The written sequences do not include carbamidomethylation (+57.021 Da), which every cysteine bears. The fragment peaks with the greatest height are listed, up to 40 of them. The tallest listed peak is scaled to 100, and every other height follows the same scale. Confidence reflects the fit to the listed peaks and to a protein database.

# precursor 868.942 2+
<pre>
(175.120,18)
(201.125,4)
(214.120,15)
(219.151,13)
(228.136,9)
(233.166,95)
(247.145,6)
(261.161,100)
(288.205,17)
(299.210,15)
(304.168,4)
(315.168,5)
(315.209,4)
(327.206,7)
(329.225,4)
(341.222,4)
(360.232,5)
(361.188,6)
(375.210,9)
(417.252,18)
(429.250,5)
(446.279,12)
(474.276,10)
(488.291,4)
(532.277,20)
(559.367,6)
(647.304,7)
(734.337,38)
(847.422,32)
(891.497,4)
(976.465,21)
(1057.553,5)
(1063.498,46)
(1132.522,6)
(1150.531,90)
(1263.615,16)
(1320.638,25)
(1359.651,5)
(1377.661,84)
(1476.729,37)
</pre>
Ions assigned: 175.120 y1, 201.125 internal-LS, 214.120 internal-VGG, 219.151 internal-FV-CO, 228.136 internal-GGL, 233.166 a2, 247.145 internal-FV, 261.161 b2, 288.205 y2, 304.168 internal-FVG, 315.168 internal-GGLS, 327.206 internal-VGGL, 360.232 b3, 361.188 internal-FVGG, 417.252 b4, 446.279 a5, 474.276 b5, 532.277 y4, 647.304 y5, 734.337 y6, 847.422 y7, 976.465 y8, 1063.498 y9, 1132.522 y10-H2O, 1150.531 y10, 1263.615 y11, 1320.638 b13, 1359.651 y13-H2O, 1377.661 y13, 1476.729 y14
Suggested sequence: IFVGGLSSEISDDEIR (prob. 0.99)
Mods: none | Matched intensity: 93% | Cleavages seen: 14 of 15 | Residues whose order the peaks leave open: I1-F2

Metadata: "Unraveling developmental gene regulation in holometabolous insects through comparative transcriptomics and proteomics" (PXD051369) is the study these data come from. Sample from Bombyx mori. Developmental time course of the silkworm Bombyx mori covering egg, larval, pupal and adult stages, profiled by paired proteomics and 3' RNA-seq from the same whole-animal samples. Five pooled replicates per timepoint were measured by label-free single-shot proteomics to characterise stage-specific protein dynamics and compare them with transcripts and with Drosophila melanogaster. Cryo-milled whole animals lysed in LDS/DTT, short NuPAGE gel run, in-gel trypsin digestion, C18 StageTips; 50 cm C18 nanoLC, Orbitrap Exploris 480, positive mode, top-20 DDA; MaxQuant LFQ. Experimental condition: material: whole animal; time: egg, freshly laid (white); stage: egg. Proteins were subjected to digestion with trypsin. Fragment spectra were generated by HCD and measured on Orbitrap Exploris 480.